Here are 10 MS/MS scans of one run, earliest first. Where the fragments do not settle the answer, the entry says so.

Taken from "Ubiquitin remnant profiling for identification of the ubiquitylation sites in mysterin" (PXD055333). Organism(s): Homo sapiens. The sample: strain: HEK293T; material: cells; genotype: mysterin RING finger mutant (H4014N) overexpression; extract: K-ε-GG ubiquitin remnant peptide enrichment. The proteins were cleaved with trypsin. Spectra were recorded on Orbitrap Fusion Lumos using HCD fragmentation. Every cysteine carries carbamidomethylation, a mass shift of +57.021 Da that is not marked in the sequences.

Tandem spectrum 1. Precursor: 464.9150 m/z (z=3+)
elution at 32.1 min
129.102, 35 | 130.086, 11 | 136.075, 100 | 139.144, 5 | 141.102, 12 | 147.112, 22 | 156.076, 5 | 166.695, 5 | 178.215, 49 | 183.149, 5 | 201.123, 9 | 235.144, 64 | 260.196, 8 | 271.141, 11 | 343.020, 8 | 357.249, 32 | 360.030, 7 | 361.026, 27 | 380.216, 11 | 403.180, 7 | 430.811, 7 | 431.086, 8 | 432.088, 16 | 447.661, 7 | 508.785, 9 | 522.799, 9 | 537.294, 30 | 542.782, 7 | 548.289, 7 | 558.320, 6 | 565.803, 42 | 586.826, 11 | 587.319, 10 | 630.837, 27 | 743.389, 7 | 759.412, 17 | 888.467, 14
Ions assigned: {"Imm-Y": 136.08, "a(2)": 235.14, "y(8)++": 565.80, "y(1)-H2O": 129.10, "y(3)": 357.25, "y(1)": 147.11, "y(6)": 759.41, "y(7)": 888.47, "y(1)-NH3": 130.09, "y(6)++": 380.22, "y(2)": 260.20}
Best hit: YVK[+114.0429]ENCKPLK (confidence 95%)
Share of listed intensity explained: 53%
Bond coverage: 6 of 9
Protein: Dual specificity protein kinase CLK3 (CLK3, P49761)
Observed mass: 1391.723 Da
Order taken from the database: Y1-V2, N5-K7

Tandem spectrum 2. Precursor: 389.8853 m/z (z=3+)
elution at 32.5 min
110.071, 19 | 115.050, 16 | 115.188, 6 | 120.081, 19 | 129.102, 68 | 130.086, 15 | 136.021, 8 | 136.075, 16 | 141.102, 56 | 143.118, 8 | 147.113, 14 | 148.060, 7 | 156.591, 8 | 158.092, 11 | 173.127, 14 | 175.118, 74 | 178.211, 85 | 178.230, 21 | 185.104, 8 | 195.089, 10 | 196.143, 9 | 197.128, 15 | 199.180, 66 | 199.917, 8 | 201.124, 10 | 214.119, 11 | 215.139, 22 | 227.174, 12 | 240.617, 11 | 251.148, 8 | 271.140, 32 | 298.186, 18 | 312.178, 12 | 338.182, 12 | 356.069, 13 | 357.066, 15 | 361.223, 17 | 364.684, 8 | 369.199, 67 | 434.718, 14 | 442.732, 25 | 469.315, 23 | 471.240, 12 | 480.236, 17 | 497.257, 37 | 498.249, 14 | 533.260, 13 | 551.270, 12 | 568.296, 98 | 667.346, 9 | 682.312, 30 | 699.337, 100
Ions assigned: {"y(6)": 699.34, "y(5)": 568.30, "y(1)": 175.12, "y(3)": 369.20, "a(2)": 199.18, "y(4)": 497.26, "y(6)-NH3": 682.31, "b(3)": 469.32, "Imm-H": 110.07, "y(4)-NH3": 480.24, "y(2)": 312.18, "b(2)": 227.17, "y(7)++": 471.24, "y(5)-NH3": 551.27, "y(1)-NH3": 158.09, "y(4)-NH3++": 240.62, "int(GH)": 195.09, "y(3)++": 185.10, "y(2)++": 156.59}
Best hit: LLK[+114.0429]MAQGHR (confidence 99%)
Share of listed intensity explained: 50%
Bond coverage: 7 of 8
Protein: Condensin complex subunit 2 (NCAPH, Q15003)
Observed mass: 1166.634 Da
Order taken from the database: none

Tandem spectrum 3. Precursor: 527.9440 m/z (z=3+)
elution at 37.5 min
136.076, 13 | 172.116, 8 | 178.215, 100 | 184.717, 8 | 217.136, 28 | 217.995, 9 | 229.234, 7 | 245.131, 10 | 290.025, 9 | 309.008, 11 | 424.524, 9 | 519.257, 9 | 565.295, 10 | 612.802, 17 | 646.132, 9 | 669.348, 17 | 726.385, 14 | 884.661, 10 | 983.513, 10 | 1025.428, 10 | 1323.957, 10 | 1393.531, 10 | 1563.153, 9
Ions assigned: {"a(2)": 217.14, "y(10)++": 612.80, "y(11)++": 669.35, "b(8)-NH3": 983.51, "b(2)": 245.13}
Best hit: MLLTNNAK[+114.0429]NHSPK (confidence 35%); else MLLTNNAKNHSPK[+114.0429] (confidence 20%)
Observed mass: 1580.810 Da

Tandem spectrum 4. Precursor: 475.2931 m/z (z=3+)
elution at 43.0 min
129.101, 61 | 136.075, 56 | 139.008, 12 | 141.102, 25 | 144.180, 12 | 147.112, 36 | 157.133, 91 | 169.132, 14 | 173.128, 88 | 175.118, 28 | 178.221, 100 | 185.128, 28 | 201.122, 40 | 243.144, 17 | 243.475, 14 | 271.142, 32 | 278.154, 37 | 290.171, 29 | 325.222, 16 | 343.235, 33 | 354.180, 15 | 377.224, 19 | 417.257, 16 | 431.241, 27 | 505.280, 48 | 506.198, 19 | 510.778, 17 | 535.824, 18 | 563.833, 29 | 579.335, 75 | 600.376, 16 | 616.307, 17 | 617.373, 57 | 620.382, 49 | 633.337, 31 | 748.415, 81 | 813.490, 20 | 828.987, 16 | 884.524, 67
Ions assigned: {"a(2)": 157.13, "y(8)": 884.52, "y(1)-H2O": 129.10, "y(10)++": 620.38, "y(1)": 147.11, "y(3)": 343.24, "y(9)++": 563.83, "b(2)": 185.13, "y(7)": 813.49, "y(3)-H2O": 325.22, "y(5)": 600.38}
Best hit: ALLK[+114.0429]ANVEKPVK (confidence 99%)
Share of listed intensity explained: 32%
Bond coverage: 7 of 11
Protein: Golgi reassembly-stacking protein 1 (GORASP1, Q9BQQ3)
Observed mass: 1422.857 Da
Order taken from the database: A1-L2, N6-V7, E8-K9, P10-V11

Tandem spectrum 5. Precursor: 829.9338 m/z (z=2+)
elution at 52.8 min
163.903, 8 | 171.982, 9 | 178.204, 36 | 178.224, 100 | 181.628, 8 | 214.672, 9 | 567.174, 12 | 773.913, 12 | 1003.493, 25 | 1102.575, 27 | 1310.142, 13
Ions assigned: {"y(10)": 1102.58, "y(9)": 1003.49}
Best hit: LSNK[+114.0429]VEAIDVEEAK (confidence 60%)
Observed mass: 1657.853 Da

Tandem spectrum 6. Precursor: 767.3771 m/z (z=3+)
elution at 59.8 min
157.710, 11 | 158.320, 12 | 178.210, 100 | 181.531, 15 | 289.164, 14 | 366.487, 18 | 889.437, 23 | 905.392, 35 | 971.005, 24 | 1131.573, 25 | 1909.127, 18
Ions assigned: {"y(7)": 905.39, "y(9)": 1131.57, "y(14)++": 971.01, "y(2)": 289.16}
Best hit: GTNSYYK[+114.0429]LQLLEDDKENR (confidence 60%)
Observed mass: 2299.109 Da

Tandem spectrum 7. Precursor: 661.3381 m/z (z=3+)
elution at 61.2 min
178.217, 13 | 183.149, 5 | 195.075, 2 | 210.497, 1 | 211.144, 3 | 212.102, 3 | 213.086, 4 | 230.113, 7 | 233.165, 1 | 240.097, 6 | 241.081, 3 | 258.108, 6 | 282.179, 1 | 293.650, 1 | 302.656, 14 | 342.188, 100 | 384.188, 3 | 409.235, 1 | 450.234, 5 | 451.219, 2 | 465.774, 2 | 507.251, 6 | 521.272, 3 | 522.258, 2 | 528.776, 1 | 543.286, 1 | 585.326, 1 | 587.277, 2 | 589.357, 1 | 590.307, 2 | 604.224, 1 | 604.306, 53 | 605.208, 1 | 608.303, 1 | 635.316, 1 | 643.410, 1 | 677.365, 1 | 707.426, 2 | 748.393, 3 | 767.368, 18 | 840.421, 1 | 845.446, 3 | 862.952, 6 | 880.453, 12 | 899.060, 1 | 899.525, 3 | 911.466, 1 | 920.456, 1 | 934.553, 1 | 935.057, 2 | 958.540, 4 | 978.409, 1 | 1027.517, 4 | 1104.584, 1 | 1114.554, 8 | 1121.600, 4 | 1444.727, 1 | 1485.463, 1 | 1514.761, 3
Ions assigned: {"y(6)": 604.31, "y(7)": 767.37, "y(6)++": 302.66, "y(8)": 880.45, "y(10)": 1114.55, "a(2)": 230.11, "y(5)": 507.25, "y(15)++": 862.95, "b(2)": 258.11, "b(2)-H2O": 240.10, "int(PI-CO)": 183.15, "y(4)": 450.23, "y(9)": 1027.52, "b(5)-H2O": 521.27, "b(2)-NH3": 241.08, "y(7)++": 384.19, "y(13)": 1514.76, "int(PI)": 211.14, "b(5)-NH3": 522.26, "b(4)-NH3": 451.22, "y(6)-NH3": 587.28, "b(6)-H2O": 608.30, "int(PIA)": 282.18, "y(14)+++": 543.29, "y(6)-H2O++": 293.65}
Best hit: QEPIASK[+114.0429]SFLYPGSSTR (confidence 99%)
Share of listed intensity explained: 50%
Bond coverage: 10 of 16
Protein: Denticleless protein homolog (DTL, Q9NZJ0)
Observed mass: 1980.992 Da
Order taken from the database: Q1-E2, A5-K7, S14-R17

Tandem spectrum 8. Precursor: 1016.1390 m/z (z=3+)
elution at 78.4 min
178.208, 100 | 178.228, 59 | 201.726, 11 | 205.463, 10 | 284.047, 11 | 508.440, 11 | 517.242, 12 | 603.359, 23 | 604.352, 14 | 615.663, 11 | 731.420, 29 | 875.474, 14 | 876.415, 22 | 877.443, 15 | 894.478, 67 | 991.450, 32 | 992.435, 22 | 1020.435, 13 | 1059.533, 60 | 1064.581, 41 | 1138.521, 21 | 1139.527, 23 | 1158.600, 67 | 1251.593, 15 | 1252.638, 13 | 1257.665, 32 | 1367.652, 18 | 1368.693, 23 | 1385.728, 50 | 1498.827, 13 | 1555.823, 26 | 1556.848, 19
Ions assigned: {"y(6)": 894.48, "y(8)": 1064.58, "b(8)": 991.45, "y(5)": 731.42, "y(4)": 603.36, "b(9) isotope": 1139.53, "b(7)": 876.42, "b(9)": 1138.52, "y(6)-NH3": 877.44, "b(10)": 1251.59, "b(17)++": 1020.44}
Best hit: EAQRDYLDFLDDEEDQGIYQSK[+114.0429]VR (confidence 90%)
Share of listed intensity explained: 34%
Bond coverage: 9 of 23
Protein: DNA replication licensing factor MCM3 (MCM3, P25205)
Observed mass: 3045.395 Da
Order taken from the database: E1-L7, D11-Q16, S21-R24

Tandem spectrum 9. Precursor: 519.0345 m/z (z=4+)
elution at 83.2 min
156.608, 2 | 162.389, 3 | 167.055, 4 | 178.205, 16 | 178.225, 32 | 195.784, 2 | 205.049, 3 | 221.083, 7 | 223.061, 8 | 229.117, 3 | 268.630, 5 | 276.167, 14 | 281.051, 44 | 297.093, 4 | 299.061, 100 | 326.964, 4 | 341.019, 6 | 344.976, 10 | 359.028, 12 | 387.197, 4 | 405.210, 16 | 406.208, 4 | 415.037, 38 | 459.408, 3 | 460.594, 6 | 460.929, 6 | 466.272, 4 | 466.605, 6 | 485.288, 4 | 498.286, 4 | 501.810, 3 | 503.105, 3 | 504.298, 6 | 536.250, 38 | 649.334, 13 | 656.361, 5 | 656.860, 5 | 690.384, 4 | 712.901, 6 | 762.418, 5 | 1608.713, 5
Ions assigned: {"y(4)": 536.25, "y(3)": 405.21, "b(2)": 276.17, "y(5)": 649.33, "b(11)++": 712.90, "b(10)++ isotope": 656.86, "y(4)++": 268.63, "b(10)++": 656.36, "y(6)": 762.42, "b(6)": 690.38, "y(3)-H2O": 387.20}
Best hit: KFVSLDHIK[+114.0429]ELLMETR (confidence 70%); else K[+114.0429]FVSLDHIKELLMETR (confidence 20%)
Protein: DNA excision repair protein ERCC-6-like (ERCC6L, Q2NKX8)
Observed mass: 2072.109 Da

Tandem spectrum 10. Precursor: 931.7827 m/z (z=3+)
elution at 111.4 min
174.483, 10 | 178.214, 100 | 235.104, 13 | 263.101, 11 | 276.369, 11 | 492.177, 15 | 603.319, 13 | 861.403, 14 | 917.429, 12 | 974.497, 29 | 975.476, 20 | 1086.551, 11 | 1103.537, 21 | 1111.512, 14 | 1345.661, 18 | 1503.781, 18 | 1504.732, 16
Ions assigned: {"y(7)": 974.50, "y(8)": 1103.54, "y(9)": 1345.66, "b(4)": 492.18, "y(6)": 861.40, "y(4)": 603.32, "a(2)": 235.10, "b(8)": 917.43, "b(2)": 263.10}
Best hit: FDNDLQLAMELSAK[+114.0429]ELEEWELR (confidence 90%)
Share of listed intensity explained: 42%
Bond coverage: 8 of 21
Protein: Ankyrin repeat domain-containing protein 13A (ANKRD13A, Q8IZ07)
Observed mass: 2792.326 Da
Order taken from the database: F1-D2, N3-D4, L5-A8, M9-A13, W19-R22